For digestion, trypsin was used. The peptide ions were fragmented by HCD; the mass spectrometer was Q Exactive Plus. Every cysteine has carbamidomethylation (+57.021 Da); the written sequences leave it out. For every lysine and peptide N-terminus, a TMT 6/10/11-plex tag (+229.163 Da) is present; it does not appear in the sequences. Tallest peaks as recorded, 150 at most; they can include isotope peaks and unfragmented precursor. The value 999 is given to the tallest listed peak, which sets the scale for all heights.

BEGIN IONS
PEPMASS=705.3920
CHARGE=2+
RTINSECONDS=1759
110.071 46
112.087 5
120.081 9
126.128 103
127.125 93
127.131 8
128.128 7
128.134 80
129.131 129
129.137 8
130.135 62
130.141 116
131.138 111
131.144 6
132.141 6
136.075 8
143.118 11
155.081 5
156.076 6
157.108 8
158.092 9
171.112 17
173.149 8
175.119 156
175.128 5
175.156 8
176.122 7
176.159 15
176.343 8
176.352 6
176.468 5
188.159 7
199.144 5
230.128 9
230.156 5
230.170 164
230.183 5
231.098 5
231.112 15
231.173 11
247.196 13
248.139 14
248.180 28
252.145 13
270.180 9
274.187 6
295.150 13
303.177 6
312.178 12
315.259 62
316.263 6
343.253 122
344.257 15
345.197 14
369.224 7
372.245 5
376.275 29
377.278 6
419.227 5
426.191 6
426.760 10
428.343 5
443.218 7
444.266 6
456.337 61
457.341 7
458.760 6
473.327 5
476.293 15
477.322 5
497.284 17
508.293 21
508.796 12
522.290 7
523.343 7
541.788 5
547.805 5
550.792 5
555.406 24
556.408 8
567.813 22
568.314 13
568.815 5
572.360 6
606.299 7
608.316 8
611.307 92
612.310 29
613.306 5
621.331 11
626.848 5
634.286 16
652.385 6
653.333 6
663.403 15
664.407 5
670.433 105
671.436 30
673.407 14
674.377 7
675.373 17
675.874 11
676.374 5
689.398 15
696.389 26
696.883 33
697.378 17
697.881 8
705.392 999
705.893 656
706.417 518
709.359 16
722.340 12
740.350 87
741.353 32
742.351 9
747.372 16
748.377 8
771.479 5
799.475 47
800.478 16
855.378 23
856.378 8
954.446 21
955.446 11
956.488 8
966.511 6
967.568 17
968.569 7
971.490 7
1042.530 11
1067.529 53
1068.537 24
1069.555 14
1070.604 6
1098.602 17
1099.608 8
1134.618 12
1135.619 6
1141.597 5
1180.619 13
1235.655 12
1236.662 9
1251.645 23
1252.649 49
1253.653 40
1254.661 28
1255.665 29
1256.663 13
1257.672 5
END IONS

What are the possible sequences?
ILVDEPAMHR (confidence 0.99)

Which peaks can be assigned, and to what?
Imm-H (110.07); Imm-R-NH3 (112.09); tag reporter (126.13); tag reporter (127.13); tag reporter (127.13); tag reporter (128.13); tag reporter (128.13); tag reporter (129.13); tag reporter (129.14); tag reporter (130.14); tag reporter (130.14); tag reporter (131.14); tag reporter (131.14); tag reporter+i (132.14); y1-H2O (157.11); y1-NH3 (158.09); y1 (175.12); y1+i (176.12); intact tag (230.17); y2-NH3 (295.15); y2 (312.18); a1 (315.26); a1+i (316.26); b1 (343.25); b1+i (344.26); y3-NH3 (426.19); a2 (428.34); y3 (443.22); b2 (456.34); b2+i (457.34); b3 (555.41); b3+i (556.41); y5 (611.31); y5+i (612.31); b4 (670.43); b4+i (671.44); p-H2O²⁺ (696.39); p-NH3²⁺ (696.88); p-NH3²⁺+i (697.38); p-NH3²⁺+2i (697.88); p²⁺ (705.39); p²⁺+i (705.89); y6-H2O (722.34); y6 (740.35); y6+i (741.35); y6+2i (742.35); a5 (771.48); b5 (799.48); b5+i (800.48); y7 (855.38); y7+i (856.38); y8 (954.45); y8+i (955.45); b7 (967.57); b7+i (968.57); y9 (1067.53); y9+i (1068.54); a8 (1070.60); b8 (1098.60); b8+i (1099.61); b9 (1235.66); b9+i (1236.66)